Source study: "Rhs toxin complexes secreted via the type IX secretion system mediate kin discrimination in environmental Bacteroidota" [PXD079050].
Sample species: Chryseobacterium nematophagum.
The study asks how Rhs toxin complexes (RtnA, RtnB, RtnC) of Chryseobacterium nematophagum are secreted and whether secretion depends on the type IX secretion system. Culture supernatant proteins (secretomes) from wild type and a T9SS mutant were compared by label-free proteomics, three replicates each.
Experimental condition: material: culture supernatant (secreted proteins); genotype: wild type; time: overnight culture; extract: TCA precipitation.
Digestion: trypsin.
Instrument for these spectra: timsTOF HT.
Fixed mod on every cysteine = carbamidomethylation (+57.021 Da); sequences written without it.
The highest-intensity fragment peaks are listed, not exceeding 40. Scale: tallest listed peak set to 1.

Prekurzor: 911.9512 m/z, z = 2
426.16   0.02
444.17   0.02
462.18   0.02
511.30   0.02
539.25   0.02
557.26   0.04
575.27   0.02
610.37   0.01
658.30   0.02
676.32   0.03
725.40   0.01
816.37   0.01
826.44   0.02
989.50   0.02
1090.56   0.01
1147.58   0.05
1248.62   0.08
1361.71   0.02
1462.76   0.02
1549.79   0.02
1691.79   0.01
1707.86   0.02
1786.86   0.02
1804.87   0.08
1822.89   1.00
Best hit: N[+0.9840]GTSTITGTYTDVNHKL, probability 0.99
Molecular formula: C77H123N21O30 | Share of listed intensity explained: 91% | Backbone bonds with an ion: 13 of 16 | Residues whose order the peaks leave open: G2-T3, N14-K16
What each peak is: 1822.89 = prec; 1248.62 = y11; 1147.58 = y10; 557.26 = b6-H2O; 676.32 = b7; 1549.79 = y14; 989.50 = y8; 826.44 = y7; 1462.76 = y13; 444.17 = b5-H2O; 658.30 = b7-H2O; 1707.86 = y16; 1361.71 = y12; 575.27 = b6; 462.18 = b5; 511.30 = y4; 1691.79 = b16; 1090.56 = y9; 725.40 = y6; 816.37 = b9-H2O; 610.37 = y5